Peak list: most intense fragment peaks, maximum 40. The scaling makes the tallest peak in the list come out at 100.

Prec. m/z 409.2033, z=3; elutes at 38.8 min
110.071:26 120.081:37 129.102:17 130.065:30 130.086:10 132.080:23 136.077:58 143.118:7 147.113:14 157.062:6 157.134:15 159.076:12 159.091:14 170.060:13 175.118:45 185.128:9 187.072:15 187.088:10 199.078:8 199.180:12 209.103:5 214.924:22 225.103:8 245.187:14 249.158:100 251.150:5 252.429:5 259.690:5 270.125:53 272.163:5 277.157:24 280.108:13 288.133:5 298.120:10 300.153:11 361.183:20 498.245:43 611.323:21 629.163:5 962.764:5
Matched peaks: 175.118 [y1], 361.183 [y3], 498.245 [y4], 611.323 [y5], 298.120 [b2-H2O], 288.133 [a2], 300.153 [int. DAL], 110.071 [immonium H], 159.091 [immonium W]
Likeliest peptide: EWDALLHADR (prob. 90%)
Mods: none | Chemical formula: C54H80N16O17 | Intensity explained: 26% | Bonds covered: 4 of 9 | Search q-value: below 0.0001 | Measured neutral mass: 1224.588 Da

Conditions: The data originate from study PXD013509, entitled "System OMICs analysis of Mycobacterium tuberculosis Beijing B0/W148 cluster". Source species: Mycobacterium tuberculosis. Recorded for this sample: material: cells; medium: Middlebrook 7H9 with OADC; extract: whole-cell lysate, in-gel trypsin digest. Protein cleavage by trypsin. Analysis was carried out on Q Exactive.